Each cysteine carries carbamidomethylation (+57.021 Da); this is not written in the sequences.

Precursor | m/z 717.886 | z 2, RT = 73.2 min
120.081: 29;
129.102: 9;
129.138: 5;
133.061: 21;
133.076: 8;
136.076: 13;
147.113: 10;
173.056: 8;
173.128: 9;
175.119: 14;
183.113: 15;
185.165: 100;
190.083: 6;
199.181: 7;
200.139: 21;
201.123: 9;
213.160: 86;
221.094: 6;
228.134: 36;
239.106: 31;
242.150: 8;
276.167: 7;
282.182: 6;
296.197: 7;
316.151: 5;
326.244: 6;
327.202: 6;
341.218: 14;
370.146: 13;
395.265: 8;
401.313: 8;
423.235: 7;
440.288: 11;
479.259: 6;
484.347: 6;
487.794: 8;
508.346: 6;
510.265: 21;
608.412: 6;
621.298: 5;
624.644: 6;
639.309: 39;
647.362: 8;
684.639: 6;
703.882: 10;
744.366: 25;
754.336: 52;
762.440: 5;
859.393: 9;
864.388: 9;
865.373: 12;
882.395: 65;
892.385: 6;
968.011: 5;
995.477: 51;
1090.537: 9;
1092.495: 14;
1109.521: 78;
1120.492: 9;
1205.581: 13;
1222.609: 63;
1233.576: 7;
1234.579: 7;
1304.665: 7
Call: LVLNLQDESFTR
Confidence in the match: confident, 99%
Modifications: none | Elemental formula: C63H103N17O21 | Monoisotopic mass: 1433.7514 Da | Explained intensity: 68% | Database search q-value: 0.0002 | Protein: Prohibitin-2 (PHB2, Q99623) | Organism: Homo sapiens | Precursor neutral mass: 1433.757 Da | Cleavage: one end was not made by the enzyme | Residues whose order the peaks leave open: L1-V2
Peak labels: {"immonium F": 120.081, "y1+": 175.119, "a2+": 185.165, "internal LN-CO": 200.139, "b2+": 213.160, "internal LN": 228.134, "internal LQ": 242.150, "y2+": 276.167, "b3+": 326.244, "internal VLN": 327.202, "internal LNL": 341.218, "y3+": 423.235, "b4+": 440.288, "y4+": 510.265, "y5-H2O+": 621.298, "y5+": 639.309, "y6+": 754.336, "y7-H2O+": 864.388, "y7-NH3+": 865.373, "y7+": 882.395, "y8+": 995.477, "y9-NH3+": 1092.495, "y9+": 1109.521, "y10-NH3+": 1205.581, "y10+": 1222.609}

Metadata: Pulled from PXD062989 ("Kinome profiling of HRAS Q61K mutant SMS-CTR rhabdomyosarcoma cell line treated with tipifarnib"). organism=Homo sapiens. Conditions of this sample: strain: SMS-CTR; material: rhabdomyosarcoma cell line; genotype: HRAS Q61K mutant; extract: multiplexed kinase inhibitor bead enrichment. Digest: trypsin. Measured on Q Exactive HF (HCD).